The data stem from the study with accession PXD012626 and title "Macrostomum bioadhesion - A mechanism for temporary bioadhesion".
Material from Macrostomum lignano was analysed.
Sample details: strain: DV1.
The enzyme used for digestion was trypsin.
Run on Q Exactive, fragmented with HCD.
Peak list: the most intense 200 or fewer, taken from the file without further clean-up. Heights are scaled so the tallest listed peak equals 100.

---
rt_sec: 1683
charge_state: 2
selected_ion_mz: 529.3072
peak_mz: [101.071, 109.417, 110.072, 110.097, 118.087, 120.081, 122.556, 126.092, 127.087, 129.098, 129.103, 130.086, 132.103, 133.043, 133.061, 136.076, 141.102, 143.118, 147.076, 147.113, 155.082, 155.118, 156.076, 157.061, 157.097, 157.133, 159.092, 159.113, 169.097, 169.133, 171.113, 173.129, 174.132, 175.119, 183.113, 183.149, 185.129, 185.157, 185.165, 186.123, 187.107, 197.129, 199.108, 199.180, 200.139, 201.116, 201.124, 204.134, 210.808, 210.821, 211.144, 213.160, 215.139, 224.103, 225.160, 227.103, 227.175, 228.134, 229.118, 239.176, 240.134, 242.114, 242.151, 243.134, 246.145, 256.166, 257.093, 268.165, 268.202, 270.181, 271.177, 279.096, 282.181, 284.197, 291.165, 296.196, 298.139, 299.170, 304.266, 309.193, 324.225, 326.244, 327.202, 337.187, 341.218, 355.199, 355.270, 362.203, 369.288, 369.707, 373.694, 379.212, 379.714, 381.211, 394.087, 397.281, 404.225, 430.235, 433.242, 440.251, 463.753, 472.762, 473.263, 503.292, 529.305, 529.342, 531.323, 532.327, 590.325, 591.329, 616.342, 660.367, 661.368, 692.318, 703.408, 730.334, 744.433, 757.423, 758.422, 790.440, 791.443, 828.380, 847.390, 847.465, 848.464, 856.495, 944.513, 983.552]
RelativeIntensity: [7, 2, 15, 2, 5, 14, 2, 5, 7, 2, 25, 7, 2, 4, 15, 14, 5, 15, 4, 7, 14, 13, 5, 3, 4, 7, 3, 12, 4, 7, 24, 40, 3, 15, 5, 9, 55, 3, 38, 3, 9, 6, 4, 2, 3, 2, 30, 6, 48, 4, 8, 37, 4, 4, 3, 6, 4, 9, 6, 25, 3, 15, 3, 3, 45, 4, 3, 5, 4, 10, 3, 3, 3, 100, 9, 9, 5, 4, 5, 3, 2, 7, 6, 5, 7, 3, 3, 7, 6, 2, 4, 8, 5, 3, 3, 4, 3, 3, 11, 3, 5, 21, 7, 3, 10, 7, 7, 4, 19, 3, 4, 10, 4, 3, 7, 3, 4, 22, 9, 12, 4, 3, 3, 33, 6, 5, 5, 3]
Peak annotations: 175.12 -> y(1) +R, 404.23 -> y(3) +QT, 503.29 -> y(4) +V, 590.33 -> y(5) +S, 703.41 -> y(6) +L, 790.44 -> y(7) +S, 847.47 -> y(8) +G, 944.51 -> y(9) +P, 472.76 -> y(9) 2+, 211.14 -> b(2) +LP, 268.17 -> b(3) +G, 355.20 -> b(4) +S, 463.75 -> y(9)-H2O 2+, 337.19 -> b(4)-H2O, 183.15 -> a(2), 327.20 -> a(4), 529.31 -> parent 2+, 101.07 -> imm Q, 473.26 -> y(9) 2+ isotope, 591.33 -> y(5) isotope, 791.44 -> y(7) isotope, 848.46 -> y(8) isotope
Peptide: LPGSLSVQTR
Estimated probability: 90%
Molecular formula: C45H80N14O15
Mass error: +6.7 ppm
Matched intensity: 16%
Bond coverage: 8 of 9
Measured neutral mass: 1056.600 Da
Specificity: one end was not made by the enzyme
Residues the ladder does not order: Q8-T9